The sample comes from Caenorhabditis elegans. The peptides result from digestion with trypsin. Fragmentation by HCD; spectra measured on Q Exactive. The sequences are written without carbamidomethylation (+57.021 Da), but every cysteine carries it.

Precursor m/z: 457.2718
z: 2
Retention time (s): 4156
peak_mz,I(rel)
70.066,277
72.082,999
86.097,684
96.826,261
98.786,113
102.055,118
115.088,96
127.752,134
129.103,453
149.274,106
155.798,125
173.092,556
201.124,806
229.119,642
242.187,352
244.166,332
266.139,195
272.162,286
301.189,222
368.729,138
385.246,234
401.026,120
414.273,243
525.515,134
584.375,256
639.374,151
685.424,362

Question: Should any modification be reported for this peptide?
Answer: Nope.

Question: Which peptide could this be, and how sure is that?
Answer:
  VETGIIKPG [0.99]

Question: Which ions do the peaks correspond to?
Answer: immonium P (70.066); immonium V (72.082); immonium L/I (86.097); immonium E (102.055); y_2 (173.092); a_2 (201.124); b_2 (229.119); internal IK (242.187); internal TGI (272.162); y_3 (301.189); internal TGII (385.246); y_4 (414.273); y_6 (584.375); y_7 (685.424)